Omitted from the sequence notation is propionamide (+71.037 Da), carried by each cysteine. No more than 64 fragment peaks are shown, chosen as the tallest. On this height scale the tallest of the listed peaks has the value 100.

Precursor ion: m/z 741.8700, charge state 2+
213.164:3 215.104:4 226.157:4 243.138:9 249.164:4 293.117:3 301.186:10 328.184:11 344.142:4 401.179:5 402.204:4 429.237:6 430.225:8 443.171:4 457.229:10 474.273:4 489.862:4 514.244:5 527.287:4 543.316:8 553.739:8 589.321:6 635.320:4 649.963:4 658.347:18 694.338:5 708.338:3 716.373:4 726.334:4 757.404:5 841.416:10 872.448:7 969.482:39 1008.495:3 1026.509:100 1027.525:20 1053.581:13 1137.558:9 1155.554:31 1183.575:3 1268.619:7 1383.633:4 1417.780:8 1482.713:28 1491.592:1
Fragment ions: 301.19 is y3 +GPK, 430.23 is y4 +E, 543.32 is y5 +I, 658.35 is y6 +D, 757.40 is y7 +V, 872.45 is y8 +D, 969.48 is y9 +P, 1026.51 is y10 +G, 1155.55 is y11 +E, 1268.62 is y12 +I, 215.10 is b2 +VD, 328.18 is b3 +I, 457.23 is b4 +E, 514.24 is b5 +G, 726.33 is b7 +PD, 226.16 is y2-18, 1008.50 is y10-18, 1137.56 is y11-18, 429.24 is a4
Top hit: VDIEGPDVDIEGPK
Certainty: 99%
Lower-ranked matches: none
PTMs: none
Calculated monoisotopic mass: 1481.7250 Da
Matched intensity: 63%
Organism: Dicentrarchus labrax
Order not shown by the fragments: V1-D2, G12-K14

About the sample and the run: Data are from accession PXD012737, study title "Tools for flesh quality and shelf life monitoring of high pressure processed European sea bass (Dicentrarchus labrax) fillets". Sample: Dicentrarchus labrax. Recorded for this sample: run type: pooled QC. Digestion enzyme: trypsin. The mass spectrometer used for acquisition was TripleTOF 5600.